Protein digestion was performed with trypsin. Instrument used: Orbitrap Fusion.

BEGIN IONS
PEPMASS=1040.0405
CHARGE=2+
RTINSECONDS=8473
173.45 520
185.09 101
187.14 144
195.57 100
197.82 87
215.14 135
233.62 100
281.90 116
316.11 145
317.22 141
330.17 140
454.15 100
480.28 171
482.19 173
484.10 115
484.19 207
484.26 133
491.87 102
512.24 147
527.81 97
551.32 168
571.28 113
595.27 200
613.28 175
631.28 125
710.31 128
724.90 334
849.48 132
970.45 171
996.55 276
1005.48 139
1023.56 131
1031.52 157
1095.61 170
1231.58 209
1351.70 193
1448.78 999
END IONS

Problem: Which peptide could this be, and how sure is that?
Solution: {"TIDEATPQQVFQAVAYAVK": 0.99}

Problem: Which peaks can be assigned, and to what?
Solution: 317.22 (y3), 480.28 (y4), 551.32 (y5), 849.48 (y8), 996.55 (y9), 1095.61 (y10), 1448.78 (y13), 724.90 (y13^2+), 215.14 (b2), 330.17 (b3), 631.28 (b6), 613.28 (b6-H2O), 187.14 (a2), 1031.52 (prec-NH3^2+), 316.11 (internal DEA)

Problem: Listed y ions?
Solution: y3, y4, y5, y8, y9, y10 and y13.

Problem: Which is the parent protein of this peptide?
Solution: Alpha-1,4 glucan phosphorylase (glgP, C0D3N1, [Clostridium] asparagiforme), residues 25 to 43; number of other genes with the same peptide: 1.

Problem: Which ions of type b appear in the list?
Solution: b2, b3 and b6.